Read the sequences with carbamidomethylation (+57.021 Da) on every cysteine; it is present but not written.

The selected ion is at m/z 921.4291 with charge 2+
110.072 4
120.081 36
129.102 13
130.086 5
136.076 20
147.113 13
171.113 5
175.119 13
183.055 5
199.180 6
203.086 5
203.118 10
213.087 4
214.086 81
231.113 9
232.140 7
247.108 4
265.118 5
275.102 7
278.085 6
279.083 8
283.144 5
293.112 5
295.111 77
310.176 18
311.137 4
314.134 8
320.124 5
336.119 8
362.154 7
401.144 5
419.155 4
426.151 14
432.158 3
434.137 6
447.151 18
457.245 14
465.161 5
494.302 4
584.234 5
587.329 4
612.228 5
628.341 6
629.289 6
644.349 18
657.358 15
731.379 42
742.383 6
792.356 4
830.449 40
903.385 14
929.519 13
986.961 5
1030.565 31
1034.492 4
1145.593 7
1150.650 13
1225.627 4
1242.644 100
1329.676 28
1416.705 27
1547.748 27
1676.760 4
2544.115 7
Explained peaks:
imm(F)	120.08
LG internal	171.11
y1	175.12
PD internal	213.09
b2-64	231.11
y2	232.14
M[Oxidation]M internal	279.08
b2	295.11
PDT internal	314.13
b3-64	362.15
b3	426.15
y7	587.33
y8	644.35
y9	731.38
y10	830.45
y11	929.52
y12	1030.57
y13	1145.59
y14-17	1225.63
y14	1242.64
y15	1329.68
y16	1416.71
y17	1547.75
y18-18	1676.76
Leading candidate: FM[Oxidation]MSSPDTVVSGGGGALGR (0.99)
Mods: oxidation on M2
Formula: C76H124N22O27S2
Error: -0.6 ppm
Share of listed intensity explained: 59%
Bond coverage: 13 of 18
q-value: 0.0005

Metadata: The study covers Spodoptera frugiperda and Trichoplusia ni. Conditions of this sample: strain: Sf21; material: cells; extract: tryptic peptides, high pH reversed-phase prefractionated; method: MaxQuant Andromeda peak list, HCD FTMS. Proteins were digested with trypsin. Fragments with a clear isotope pattern were recalculated as singly charged ions.